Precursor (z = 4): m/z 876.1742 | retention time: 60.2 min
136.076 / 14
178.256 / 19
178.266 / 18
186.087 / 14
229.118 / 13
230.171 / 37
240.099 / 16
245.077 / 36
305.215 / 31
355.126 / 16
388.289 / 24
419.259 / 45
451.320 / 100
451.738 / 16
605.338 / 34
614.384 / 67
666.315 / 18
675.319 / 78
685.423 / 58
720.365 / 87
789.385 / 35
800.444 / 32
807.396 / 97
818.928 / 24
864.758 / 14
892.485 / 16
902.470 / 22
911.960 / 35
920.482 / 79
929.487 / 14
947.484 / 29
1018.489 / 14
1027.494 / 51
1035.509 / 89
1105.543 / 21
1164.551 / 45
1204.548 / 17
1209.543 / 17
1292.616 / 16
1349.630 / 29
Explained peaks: y1 (451.320), y2 (614.384), y3 (685.423), y4 (800.444), y5 (929.487), y7 (1204.548), y8++ (818.928), y10++ (911.960), y11++ (947.484), y12++ (1027.494), y14++ (1105.543), b1 (419.259), b2 (605.338), b3 (720.365), b4 (807.396), b5 (920.482), b6 (1035.509), b7 (1164.551), b8 (1292.616), b9 (1349.630), b4-H2O (789.385), b5-H2O (902.470), b6-NH3 (1018.489), a5 (892.485), internal QG (186.087), internal LD (229.118), internal DE (245.077), immonium Y (136.076), whole tag (305.215)
First choice: (+304.21)-NWDSLDEQGVC(+57.02)AADK(+304.21)DC(+57.02)EDAYK(+304.21) - 0.99
Modifications: a TMTpro tag on the N-terminus, carbamidomethylation on C11, a TMTpro tag on K15, carbamidomethylation on C17 and a TMTpro tag on K22 | Formula: C130[13C]21H232N32[15N]6O52S2 | Explained intensity: 81% | Source protein: Mitochondrial tRNA-specific 2-thiouridylase 1 (Trmu, Q9DAT5) | Position in protein: 38-59 | Order not fixed by the main ion series: A13-D14, D16-C17

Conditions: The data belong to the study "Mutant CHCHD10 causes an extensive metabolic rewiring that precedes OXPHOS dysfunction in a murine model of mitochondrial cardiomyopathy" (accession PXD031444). Species: Mus musculus. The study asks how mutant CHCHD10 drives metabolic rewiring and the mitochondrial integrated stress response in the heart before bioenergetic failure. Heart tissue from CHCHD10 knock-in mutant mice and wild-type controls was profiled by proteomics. Sample conditions: material: heart. Proteins were cut into peptides with trypsin. Spectra were recorded on Orbitrap Fusion Lumos using HCD fragmentation.